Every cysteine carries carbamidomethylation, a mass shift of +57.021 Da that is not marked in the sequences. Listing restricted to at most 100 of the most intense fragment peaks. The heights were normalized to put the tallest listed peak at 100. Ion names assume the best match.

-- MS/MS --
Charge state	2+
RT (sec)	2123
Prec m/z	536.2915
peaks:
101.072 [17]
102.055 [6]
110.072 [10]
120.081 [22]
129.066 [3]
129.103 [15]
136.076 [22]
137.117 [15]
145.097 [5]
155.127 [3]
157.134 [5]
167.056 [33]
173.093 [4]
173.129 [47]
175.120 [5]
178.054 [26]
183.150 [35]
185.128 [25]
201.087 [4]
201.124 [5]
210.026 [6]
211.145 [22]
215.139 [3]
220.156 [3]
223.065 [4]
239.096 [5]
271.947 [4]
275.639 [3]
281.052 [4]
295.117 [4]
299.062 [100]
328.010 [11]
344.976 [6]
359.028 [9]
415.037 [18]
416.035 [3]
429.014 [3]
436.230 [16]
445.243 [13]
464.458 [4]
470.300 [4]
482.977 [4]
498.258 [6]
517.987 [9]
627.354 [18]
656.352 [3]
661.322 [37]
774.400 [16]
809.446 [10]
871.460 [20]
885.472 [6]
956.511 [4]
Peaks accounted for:
ion	m/z
y1+ +R[Label:13C(6)15N(4)]	185.128
y4+ +ESP	498.258
y5+ +Y	661.322
y6+ +L	774.400
y7+ +P	871.460
y7++	436.230
b2+ +TV	201.124
a2+	173.129
imm E	102.055
imm Y	136.076
Suggested sequence: TVPLYESPR[Label:13C(6)15N(4)]
Probability: 99%
Mods: a heavy SILAC label on R9; Formula: C42[13C]6H76N8[15N]4O15; Monoisotopic mass: 1070.5636 Da; Explained intensity: 29%; Bonds covered: 5 of 8; Protein match: DNA damage-binding protein 1 (DDB1, Q16531); Position in protein: 714-722; Precursor neutral mass: 1070.568 Da

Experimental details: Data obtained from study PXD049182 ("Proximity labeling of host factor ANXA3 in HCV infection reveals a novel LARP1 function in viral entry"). Sample conditions: organism: Homo sapiens; hepatitis C virus; strain: Huh7.5; material: cell lysate streptavidin pull-down; extract: biotinylated proteins, streptavidin enrichment, in-gel trypsin digest. The enzyme used for digestion was trypsin. Data were collected with HCD fragmentation on Q Exactive.